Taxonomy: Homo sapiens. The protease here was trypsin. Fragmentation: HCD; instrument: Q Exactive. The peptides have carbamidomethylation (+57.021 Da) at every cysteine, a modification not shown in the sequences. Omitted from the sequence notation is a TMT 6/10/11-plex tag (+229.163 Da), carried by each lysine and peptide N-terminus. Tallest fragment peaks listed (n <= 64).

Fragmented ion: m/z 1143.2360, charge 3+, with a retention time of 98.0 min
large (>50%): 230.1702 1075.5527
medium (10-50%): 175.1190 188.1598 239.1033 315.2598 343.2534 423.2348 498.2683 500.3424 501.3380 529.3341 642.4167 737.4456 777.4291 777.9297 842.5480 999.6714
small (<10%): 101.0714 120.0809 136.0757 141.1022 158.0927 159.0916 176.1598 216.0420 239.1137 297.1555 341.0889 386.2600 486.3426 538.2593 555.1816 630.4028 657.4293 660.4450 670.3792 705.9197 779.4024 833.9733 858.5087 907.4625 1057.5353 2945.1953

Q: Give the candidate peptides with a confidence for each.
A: LWLKPY[+79.9663]VDLQAY[+79.9663]EDPAQGALDFTR
Assignment confidence: almost certain
Runners-up: nothing close

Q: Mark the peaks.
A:
mz,ion
101.0714,Imm-Q
120.0809,Imm-F
136.0757,Imm-Y
158.0927,y1-NH3
159.0916,Imm-W
175.1190,y1
216.0420,Imm-Y(ph)
230.1702,tag ion
297.1555,int. PAQ
315.2598,a1
341.0889,int. PY[+79.9663]
343.2534,b1
423.2348,y3
500.3424,b4^2+
501.3380,a2
529.3341,b2
538.2593,y4
555.1816,int. PY[+79.9663]VD
642.4167,b3
657.4293,int. WLK
670.3792,b6^2+
777.4291,b8^2+
777.9297,b8^2+ isotope
779.4024,y7
833.9733,b9^2+
907.4625,y8
999.6714,b4
1057.5353,y10-H2O
1075.5527,y10

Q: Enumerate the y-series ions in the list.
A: y1, y3, y4, y7, y8 and y10.

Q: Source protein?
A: Ephrin type-A receptor 1 (EPHA1, P21709), residues 594 to 617.

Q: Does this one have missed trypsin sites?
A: Count: 0.